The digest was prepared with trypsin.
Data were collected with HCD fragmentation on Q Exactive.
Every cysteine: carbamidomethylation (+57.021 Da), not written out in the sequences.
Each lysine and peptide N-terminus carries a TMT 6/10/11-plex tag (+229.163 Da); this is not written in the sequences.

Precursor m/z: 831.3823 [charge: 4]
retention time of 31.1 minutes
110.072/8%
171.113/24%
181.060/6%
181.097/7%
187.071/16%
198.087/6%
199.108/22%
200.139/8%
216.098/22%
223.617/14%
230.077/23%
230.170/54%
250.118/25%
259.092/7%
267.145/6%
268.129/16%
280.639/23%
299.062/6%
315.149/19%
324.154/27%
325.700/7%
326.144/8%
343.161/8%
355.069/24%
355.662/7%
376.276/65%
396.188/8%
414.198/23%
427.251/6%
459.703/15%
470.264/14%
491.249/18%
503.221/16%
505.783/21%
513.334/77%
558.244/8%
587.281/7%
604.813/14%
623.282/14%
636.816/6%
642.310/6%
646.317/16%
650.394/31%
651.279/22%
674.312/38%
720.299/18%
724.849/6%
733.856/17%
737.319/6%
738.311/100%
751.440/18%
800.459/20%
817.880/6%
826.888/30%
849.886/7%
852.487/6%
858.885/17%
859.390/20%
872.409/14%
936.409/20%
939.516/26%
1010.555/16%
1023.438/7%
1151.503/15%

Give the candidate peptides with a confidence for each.
1. M[Oxidation]NCSPTSQIDNIGEEEM[Oxidation]DASTTHHK [firm, 99%]

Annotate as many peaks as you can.
y1+ 376.28 | y2+ 513.33 | y3+ 650.39 | y3++ 325.70 | y4+ 751.44 | y5+ 852.49 | y6+ 939.52 | y6++ 470.26 | y7+ 1010.56 | y7++ 505.78 | y9++ 636.82 | y13++ 858.89 | b2+ 491.25 | b3+ 651.28 | b4+ 738.31 | b6+ 936.41 | b7+ 1023.44 | b8+ 1151.50 | y9-CH4SO++ 604.81 | y13-CH4SO++ 826.89 | y13-H2O++ 849.89 | b2-CH4SO+ 427.25 | b3-CH4SO+ 587.28 | b4-CH4SO+ 674.31 | b4-H2O+ 720.30 | b6-CH4SO+ 872.41 | a3+ 623.28 | int. IG 171.11 | int. PT-H2O 181.10 | int. GE 187.07 | int. SQ-H2O 198.09 | int. PT 199.11 | int. SQ 216.10 | int. DN 230.08 | int. EE 259.09 | int. IDN 343.16 | int. PTSQ 414.20 | int. PTSQID 642.31 | imm H 110.07 | whole tag 230.17 | y13++ iso1 859.39

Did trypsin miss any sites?
Zero.

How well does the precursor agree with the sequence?
+1.4 ppm, based on a calculated m/z of 831.3811.

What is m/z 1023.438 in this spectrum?
The peak at m/z 1023.438 is assigned to b7+, which represents the first 7 residues (MNCSPTS), charge 1+.